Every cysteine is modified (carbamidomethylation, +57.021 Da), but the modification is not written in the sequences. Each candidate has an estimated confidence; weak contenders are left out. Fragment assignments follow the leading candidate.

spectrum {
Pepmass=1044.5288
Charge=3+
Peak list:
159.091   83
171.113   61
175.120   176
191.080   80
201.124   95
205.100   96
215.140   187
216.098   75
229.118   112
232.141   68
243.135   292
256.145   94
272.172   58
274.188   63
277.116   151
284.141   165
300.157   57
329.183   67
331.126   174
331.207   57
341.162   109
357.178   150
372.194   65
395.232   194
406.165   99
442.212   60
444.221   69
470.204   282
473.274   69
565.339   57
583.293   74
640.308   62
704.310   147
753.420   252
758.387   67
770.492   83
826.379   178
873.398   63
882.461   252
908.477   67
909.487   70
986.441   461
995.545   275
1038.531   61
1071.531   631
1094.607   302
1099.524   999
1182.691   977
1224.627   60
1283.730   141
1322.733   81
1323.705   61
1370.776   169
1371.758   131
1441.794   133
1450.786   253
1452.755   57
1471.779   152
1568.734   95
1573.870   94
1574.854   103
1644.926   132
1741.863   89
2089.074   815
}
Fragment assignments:
395.232: y3 +FTK
565.339: y5 +GI
753.420: y7 +ST
882.461: y8 +E
995.545: y9 +I
1094.607: y10 +V
1322.733: y12 +DI
1450.786: y14 +GA
704.310: b6
986.441: b9 +PAN
1099.524: b10 +L
1568.734: b14
205.100: a2
1071.531: a10
1038.531: p-H2O³⁺
300.157: int. GEL
341.162: int. PWG
357.178: int. GELG
470.204: int. PWGE
583.293: int. PWGEL
640.308: int. PWGELG
159.091: W immonium
Hits:
1. TMAERDPANLPWGELGADIVIESTGIFTK, 90%
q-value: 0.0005
Organism: Streptomyces rimosus
Stretches of unproven order: T1-D6, P7-N9, P11-E14, G16-A17, D18-I19, S23-T24, G25-I26, F27-K29

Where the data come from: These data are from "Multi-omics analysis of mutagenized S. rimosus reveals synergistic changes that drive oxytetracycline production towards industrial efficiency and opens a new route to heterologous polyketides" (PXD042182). The sample was obtained from Streptomyces rimosus subsp. rimosus. Experimental condition: material: cells. The protease used was trypsin. Instrument = Q Exactive HF. Fragment peaks have been charge-reduced to 1+ wherever their charge could be determined.